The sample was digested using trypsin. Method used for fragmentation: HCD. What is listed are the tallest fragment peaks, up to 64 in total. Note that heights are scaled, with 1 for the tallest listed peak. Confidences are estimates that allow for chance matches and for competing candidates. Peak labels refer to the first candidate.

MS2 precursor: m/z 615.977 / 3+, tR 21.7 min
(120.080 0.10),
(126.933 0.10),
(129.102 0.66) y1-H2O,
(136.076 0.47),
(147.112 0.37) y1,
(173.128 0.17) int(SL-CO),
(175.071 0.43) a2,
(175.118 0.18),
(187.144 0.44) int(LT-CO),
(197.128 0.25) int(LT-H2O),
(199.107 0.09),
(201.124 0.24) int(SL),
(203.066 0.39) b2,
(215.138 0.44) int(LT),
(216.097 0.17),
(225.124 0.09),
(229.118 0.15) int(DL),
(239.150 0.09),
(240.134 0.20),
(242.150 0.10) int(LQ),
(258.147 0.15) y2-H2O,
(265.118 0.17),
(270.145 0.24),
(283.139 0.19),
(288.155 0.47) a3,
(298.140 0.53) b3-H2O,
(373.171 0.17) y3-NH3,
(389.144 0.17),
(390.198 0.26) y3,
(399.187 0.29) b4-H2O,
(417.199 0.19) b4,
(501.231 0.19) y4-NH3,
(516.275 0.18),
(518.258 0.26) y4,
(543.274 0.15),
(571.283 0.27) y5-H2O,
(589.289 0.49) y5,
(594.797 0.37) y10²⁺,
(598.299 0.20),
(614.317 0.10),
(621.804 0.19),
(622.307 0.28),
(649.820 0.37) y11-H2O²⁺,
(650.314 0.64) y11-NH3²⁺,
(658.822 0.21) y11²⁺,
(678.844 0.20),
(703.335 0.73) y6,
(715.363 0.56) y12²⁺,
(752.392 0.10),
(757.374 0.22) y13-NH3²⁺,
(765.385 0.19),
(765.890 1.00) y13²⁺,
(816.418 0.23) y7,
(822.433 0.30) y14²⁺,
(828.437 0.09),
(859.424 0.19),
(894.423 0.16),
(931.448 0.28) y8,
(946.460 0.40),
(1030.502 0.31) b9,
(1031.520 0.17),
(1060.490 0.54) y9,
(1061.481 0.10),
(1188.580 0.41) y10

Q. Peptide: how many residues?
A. Residue count: 16.

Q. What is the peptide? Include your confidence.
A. DSLTLQKEDLNAQNEK
How sure: high

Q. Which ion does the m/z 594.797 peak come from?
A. At m/z 594.797 the ion is y10²⁺, which denotes the last 10 residues (KEDLNAQNEK), charge 2+.

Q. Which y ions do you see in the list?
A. y1, y3, y4, y5, y6, y7, y8, y9, y10, y11, y12, y13 and y14.